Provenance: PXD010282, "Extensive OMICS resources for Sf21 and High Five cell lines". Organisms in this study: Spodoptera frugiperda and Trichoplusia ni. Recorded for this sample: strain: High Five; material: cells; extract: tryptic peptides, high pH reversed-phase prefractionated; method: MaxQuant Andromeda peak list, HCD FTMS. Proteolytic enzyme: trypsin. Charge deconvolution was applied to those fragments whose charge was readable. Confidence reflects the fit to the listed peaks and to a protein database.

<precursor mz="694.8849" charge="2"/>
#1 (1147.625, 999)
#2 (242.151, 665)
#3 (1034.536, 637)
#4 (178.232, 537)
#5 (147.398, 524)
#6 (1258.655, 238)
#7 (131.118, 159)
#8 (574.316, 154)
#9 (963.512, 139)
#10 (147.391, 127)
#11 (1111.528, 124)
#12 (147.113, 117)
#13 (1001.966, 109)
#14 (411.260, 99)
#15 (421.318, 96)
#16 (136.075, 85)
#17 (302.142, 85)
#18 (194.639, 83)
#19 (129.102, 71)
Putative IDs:
  LQLAESKLETEK (prob. 90%)
Elemental formula: C60H105N15O22
Calculated mass: 1387.7559 Da
Error: -0.4 ppm
Share of listed intensity explained: 57%
Bond coverage: 3 of 11
Observed mass: 1387.755 Da
Residues whose order the peaks leave open: L1-Q2, A4-E11
Peak identities: y1-H2O = 129.102, y1 = 147.113, b2 = 242.151, y10++ = 574.316, y9 = 1034.536, y10 = 1147.625, y11-NH3 = 1258.655